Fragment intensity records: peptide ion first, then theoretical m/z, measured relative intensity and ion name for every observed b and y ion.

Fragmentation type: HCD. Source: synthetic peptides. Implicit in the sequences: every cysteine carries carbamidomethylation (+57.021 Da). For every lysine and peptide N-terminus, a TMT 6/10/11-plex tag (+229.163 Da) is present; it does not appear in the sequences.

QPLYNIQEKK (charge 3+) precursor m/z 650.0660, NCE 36
358.229	659	b1
367.270	100	y2²⁺
376.276	120	y1
431.792	30	y3²⁺
455.282	20	b2
495.821	70	y4²⁺
552.363	70	y5²⁺
568.366	90	b3
609.385	70	y6²⁺
690.916	150	y7²⁺
731.429	70	b4
733.534	60	y2
747.458	60	y8²⁺
786.961	60	b9²⁺
795.985	999	y9²⁺
845.472	120	b5
862.576	70	y3
958.556	40	b6
990.635	100	y4
1086.615	20	b7
1103.719	40	y5
1215.657	40	b8
1217.762	50	y6
1380.825	30	y7
1590.962	20	y9

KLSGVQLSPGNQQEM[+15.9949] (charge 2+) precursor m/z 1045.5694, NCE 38
166.053	413	y1
295.096	126	y2
423.154	69	y3
551.213	23	y4
587.428	918	b1
592.892	528	b7²⁺
636.408	620	b8²⁺
665.256	11	y5
700.512	344	b2
713.445	57	b10²⁺
722.277	23	y6
770.467	103	b11²⁺
787.544	264	b3
819.330	241	y7
834.496	103	b12²⁺
844.566	436	b4
898.525	23	b13²⁺
906.362	34	y8
943.634	563	b5
963.046	11	b14²⁺
1071.693	999	b6
1184.777	494	b7
1271.809	517	b8
1425.883	34	b10
1539.926	34	b11

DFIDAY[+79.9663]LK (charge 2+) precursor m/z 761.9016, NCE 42
345.197	999	b1
376.276	649	y1
489.360	230	y2
492.266	699	b2
605.350	230	b3
720.377	809	b4
732.389	80	y3
791.414	360	b5
803.427	240	y4
918.453	150	y5
1034.443	140	b6

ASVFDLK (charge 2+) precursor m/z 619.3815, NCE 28
301.207	250	b1
376.276	170	y1
388.239	130	b2
487.308	200	b3
489.360	999	y2
604.387	150	y3
634.376	90	b4
749.403	659	b5
751.455	160	y4
850.524	50	y5
862.487	50	b6
937.556	120	y6

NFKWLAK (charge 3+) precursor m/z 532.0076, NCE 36
344.213	333	b1
376.276	666	y1
424.773	666	b3²⁺
447.313	999	y2
517.813	666	b4²⁺
552.371	333	y5²⁺
560.397	666	y3
574.355	833	b5²⁺
609.874	333	b6²⁺
625.905	500	y6²⁺
746.476	500	y4

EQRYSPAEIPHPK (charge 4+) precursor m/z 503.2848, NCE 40
237.168	90	y2²⁺
305.697	20	y3²⁺
322.190	20	b3²⁺
359.213	40	b1
376.276	240	y1
447.238	70	b5²⁺
473.328	739	y2
487.271	10	b2
531.282	210	b7²⁺
595.804	999	b8²⁺
610.387	20	y3
652.346	150	b9²⁺
700.872	20	b10²⁺
707.440	20	y4
1061.558	20	b7
1190.600	110	b8

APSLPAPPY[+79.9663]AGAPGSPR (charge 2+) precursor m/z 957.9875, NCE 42
175.119	140	y1
272.172	300	y2
301.207	999	b1
359.204	80	y3
398.260	100	b2
416.225	30	y4
485.292	559	b3
513.278	440	y5
526.732	100	y10²⁺
575.258	190	y11²⁺
584.315	100	y6
598.376	360	b4
641.337	100	y7
695.429	50	b5
712.374	80	y8
766.466	150	b6
955.403	30	y9
1149.509	200	y11
1317.599	100	y13
1430.683	10	y14
1614.768	20	y16